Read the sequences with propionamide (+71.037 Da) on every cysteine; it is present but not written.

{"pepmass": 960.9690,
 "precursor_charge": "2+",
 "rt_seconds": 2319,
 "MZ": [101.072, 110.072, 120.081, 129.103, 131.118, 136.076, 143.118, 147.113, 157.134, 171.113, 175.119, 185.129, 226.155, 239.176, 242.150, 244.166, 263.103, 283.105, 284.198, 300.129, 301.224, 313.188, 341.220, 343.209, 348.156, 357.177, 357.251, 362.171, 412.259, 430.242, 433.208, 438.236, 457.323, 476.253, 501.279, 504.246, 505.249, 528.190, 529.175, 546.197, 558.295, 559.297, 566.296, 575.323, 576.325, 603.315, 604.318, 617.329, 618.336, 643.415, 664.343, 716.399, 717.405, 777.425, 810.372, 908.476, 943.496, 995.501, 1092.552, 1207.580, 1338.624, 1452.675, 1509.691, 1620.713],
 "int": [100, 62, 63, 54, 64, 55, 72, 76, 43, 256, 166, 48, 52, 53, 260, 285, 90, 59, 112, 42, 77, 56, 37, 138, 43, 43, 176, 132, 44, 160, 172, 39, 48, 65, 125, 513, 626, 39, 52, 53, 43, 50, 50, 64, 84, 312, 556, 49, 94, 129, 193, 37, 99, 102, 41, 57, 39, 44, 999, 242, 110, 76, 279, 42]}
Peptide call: VALQGNMDPSMLYASPAR
Chance of being right: 0.99
Modifications: none; Mass error: +0.0 ppm; Matched intensity: 42%; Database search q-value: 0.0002; Precursor neutral mass: 1919.923 Da; Order not fixed by the main ion series: V1-A2, P16-A17
What each peak is: y10 (1092.552); y14 (1509.691); b2 (171.113); y11 (1207.580); y6 (664.343); y1 (175.119); y4 (430.242); y3 (343.209); y5 (501.279); b3 (284.198); y12 (1338.624); y7 (777.425); Q immonium (101.072); y13 (1452.675); a2 (143.118); y8 (908.476); internal ALQ (313.188); Y immonium (136.076); b6-NH3 (566.296); b4 (412.259); y9 (995.501); internal QGN (300.129); y15-NH3 (1620.713); y15-H2O++ (810.372)

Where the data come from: Proteolytic enzyme: trypsin. Mass spectrometer used: Q Exactive.